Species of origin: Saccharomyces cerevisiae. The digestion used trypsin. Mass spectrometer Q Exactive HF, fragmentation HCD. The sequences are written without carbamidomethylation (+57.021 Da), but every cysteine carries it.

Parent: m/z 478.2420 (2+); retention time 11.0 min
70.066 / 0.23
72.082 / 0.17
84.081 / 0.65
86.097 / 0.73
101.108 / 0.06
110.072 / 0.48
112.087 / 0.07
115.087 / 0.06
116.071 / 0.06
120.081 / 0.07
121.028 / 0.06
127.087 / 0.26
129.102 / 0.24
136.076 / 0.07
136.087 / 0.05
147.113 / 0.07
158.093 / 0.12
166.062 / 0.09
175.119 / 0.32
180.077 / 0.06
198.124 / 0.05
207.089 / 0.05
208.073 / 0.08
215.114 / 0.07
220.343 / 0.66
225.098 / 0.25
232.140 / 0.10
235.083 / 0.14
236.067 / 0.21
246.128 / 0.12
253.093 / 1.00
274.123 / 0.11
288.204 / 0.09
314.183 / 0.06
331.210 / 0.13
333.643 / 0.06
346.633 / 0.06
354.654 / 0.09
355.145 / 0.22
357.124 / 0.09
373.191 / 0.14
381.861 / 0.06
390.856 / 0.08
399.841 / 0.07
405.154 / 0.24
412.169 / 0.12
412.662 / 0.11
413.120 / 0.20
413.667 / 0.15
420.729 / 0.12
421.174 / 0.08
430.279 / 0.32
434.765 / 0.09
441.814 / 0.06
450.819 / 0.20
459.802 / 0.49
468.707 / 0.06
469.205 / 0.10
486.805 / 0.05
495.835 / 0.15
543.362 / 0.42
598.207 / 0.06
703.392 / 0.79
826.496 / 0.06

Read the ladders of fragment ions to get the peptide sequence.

Precursor m/z 478.2420 at 2+ works out to 954.469 Da neutral mass.

Here is the y series, read from the C-terminus and starting from water plus a proton (19.018):
y1 175.119: +156.101 = R
y2 232.140: +57.021 = G
y3 331.210: +99.070 = V
y4 430.279: +99.069 = V
y5 543.362: +113.083 = L/I
y6 703.392: +160.030 = C(+57.02)
From the last y ion to the intact peptide (MH+): 252.08 = a mass that would fit D + H

Series: b; read from: N-terminus; start: a proton (1.007):
b2 253.093: +252.086 = a mass that would fit D + H
b3 413.120: +160.027 = C(+57.02)

Together the steps give <gap 252.086>CLVVGR, with each open stretch written as its mass. I and L are not distinguished.

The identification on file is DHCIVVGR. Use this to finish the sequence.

- DH: calculated 252.086, observed 252.086
Total: 954.471 Da calculated, 954.469 Da from the precursor.

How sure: confident
Peak identities:
  72.082 imm(V)
  86.097 imm(L/I)
  110.072 imm(H)
  112.087 imm(R-17)
  158.093 y1-17
  175.119 y1
  215.114 y2-17
  225.098 a2
  232.140 y2
  235.083 b2-18
  246.128 int(CI-28)
  253.093 b2
  274.123 int(CI)
  314.183 y3-17
  331.210 y3
  373.191 int(CIV)
  413.120 b3
  420.729 y7^2+
  430.279 y4
  543.362 y5
  703.392 y6